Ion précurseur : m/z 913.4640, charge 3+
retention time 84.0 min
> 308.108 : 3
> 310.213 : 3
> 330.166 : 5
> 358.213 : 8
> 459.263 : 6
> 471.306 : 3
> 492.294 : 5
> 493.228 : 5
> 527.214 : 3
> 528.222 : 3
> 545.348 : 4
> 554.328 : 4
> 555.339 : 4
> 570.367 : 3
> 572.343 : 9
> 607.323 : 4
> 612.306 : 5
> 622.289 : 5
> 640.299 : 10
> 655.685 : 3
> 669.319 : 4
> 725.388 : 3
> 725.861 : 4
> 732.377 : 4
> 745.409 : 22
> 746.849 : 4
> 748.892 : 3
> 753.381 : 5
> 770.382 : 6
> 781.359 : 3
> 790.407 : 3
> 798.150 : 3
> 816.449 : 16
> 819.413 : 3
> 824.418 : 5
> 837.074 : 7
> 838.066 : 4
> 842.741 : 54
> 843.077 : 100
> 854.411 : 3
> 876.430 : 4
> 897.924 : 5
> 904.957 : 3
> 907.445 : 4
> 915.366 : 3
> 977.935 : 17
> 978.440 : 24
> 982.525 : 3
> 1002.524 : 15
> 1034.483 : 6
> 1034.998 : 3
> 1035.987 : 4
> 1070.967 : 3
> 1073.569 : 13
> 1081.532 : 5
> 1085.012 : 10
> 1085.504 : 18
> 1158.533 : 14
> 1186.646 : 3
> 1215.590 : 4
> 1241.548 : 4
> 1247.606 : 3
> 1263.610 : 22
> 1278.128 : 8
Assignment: IVPLFTLC(cam)SEQLSQQSHYDFGLR
ID confidence: 99%
Mods: carbamidomethylation on C8
Monoisotopic mass: 2737.3534 Da
Bonds covered: 14 of 22
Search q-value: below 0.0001
Neutral mass: 2737.370 Da
Matched peaks: 310.213 b(3) | 358.213 PLF internal | 459.263 PLFT internal | 492.294 y(4) | 570.367 b(5) | 572.343 PLFTL internal | 607.323 y(5) | 669.319 y(11)++ | 725.861 y(12)++ | 732.377 PLFTLC(cam) internal | 770.382 y(6) | 842.741 y(21)+++ | 843.077 y(21)+++ isotope | 854.411 y(14)++ | 897.924 y(15)++ | 907.445 y(7) | 977.935 y(16)++ | 978.440 y(16)++ isotope | 1034.483 y(17)++ | 1085.012 y(18)++ | 1158.533 y(19)++ | 1263.610 y(21)++
Another precursor seems to contribute: SEIYFIAWAPDTATIK/2 at m/z 913.47, with 330.166 b(3) | 493.228 b(4) | 640.299 b(5) | 745.409 y(7) | 753.381 b(6) | 816.449 y(8) | 824.418 b(7) | 1002.524 y(9) | 1073.569 y(10) | 1081.532 b(9) | 1186.646 y(11)

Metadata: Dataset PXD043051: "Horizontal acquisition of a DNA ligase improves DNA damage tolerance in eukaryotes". The biological source of the sample is Adineta vaga. Sample conditions: material: whole animal soluble protein extract. The protein sample was treated with trypsin for digestion. Instrument for these spectra: timsTOF Pro.